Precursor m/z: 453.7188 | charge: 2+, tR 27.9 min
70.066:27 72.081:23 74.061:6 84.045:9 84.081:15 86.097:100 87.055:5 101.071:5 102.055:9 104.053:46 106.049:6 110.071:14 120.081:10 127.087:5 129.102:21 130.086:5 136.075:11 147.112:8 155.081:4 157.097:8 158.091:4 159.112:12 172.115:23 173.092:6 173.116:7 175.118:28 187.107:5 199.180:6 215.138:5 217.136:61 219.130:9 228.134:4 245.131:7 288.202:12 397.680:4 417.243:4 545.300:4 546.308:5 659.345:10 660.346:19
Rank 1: ICDEITGR
How sure: 55%
Measured neutral mass: 905.423 Da
Peak annotations:
70.066 27 n/a
72.081 23 n/a
74.061 6 immonium T
84.045 9 immonium E-18
84.081 15 n/a
86.097 100 immonium L/I
87.055 5 n/a
101.071 5 n/a
102.055 9 immonium E
104.053 46 n/a
106.049 6 n/a
110.071 14 n/a
120.081 10 n/a
127.087 5 n/a
129.102 21 n/a
130.086 5 n/a
136.075 11 n/a
147.112 8 n/a
155.081 4 n/a
157.097 8 n/a
158.091 4 y1-17
159.112 12 n/a
172.115 23 n/a
173.092 6 n/a
173.116 7 n/a
175.118 28 y1
187.107 5 n/a
199.180 6 n/a
215.138 5 n/a
217.136 61 n/a
219.130 9 n/a
228.134 4 n/a
245.131 7 n/a
288.202 12 n/a
397.680 4 n/a
417.243 4 n/a
545.300 4 n/a
546.308 5 n/a
659.345 10 n/a
660.346 19 n/a

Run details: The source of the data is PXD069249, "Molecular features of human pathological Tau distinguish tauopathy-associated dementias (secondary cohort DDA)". Source species: Homo sapiens. Conditions of this sample: material: brain tissue, Brodmann area 39; extract: sarkosyl-insoluble fraction; clinical group: progressive supranuclear palsy. Proteins were digested with trypsin. The instrument was Q Exactive HF, and the fragmentation method was HCD.